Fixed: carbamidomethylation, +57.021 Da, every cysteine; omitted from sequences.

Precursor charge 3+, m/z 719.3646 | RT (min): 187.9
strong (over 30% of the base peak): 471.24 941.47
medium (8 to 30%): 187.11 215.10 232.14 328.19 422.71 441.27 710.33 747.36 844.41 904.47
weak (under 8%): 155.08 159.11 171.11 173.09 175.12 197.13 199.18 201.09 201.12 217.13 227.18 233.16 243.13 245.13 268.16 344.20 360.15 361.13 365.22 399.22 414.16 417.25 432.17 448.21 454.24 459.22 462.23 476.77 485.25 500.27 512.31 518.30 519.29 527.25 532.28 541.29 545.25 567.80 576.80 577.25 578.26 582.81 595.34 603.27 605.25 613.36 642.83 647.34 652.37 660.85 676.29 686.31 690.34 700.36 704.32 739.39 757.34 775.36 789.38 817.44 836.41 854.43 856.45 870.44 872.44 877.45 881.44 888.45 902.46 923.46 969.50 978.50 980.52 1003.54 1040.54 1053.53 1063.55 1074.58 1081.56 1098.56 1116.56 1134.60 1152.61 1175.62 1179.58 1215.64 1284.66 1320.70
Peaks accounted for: [(175.12, "y1"), (232.14, "y2"), (448.21, "y4"), (690.34, "y6"), (747.36, "y7"), (844.41, "y8"), (422.71, "y8 2+"), (941.47, "y9"), (471.24, "y9 2+"), (1040.54, "y10"), (1284.66, "y12"), (642.83, "y12 2+"), (215.10, "b2"), (328.19, "b3"), (441.27, "b4"), (512.31, "b5"), (613.36, "b6"), (872.44, "b9"), (1116.56, "b11"), (923.46, "y9-H2O"), (462.23, "y9-H2O 2+"), (595.34, "b6-H2O"), (652.37, "b7-H2O"), (854.43, "b9-H2O"), (187.11, "a2"), (155.08, "internal-PG"), (171.11, "internal-GI"), (173.09, "internal-AT"), (197.13, "internal-VP"), (199.18, "internal-IL-CO"), (217.13, "internal-PF-CO"), (227.18, "internal-IL"), (243.13, "internal-IE"), (245.13, "internal-PF"), (268.16, "internal-PGI"), (344.20, "internal-PFV"), (360.15, "internal-DPF"), (361.13, "internal-TGSD"), (365.22, "internal-PPGI"), (459.22, "internal-DPFV")]
Best hit: DVILATGSDPFVPPGIETDGR
P(correct): 99%
Mods: none
Elemental formula: C95H150N24O33
Calculated mass: 2155.0797 Da
Error: -3.6 ppm
Cleavages seen: 14 of 20
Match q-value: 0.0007
Precursor neutral mass: 2155.072 Da
Order not fixed by the main ion series: D1-V2, G7-D9, P10-F11, I16-E17, T18-D19

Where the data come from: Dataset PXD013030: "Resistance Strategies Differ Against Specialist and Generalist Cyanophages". Sample conditions: organism: Synechococcus; treatment: cyanophage infection. The protease used was trypsin. Note that the data were acquired on Q Exactive with HCD fragmentation.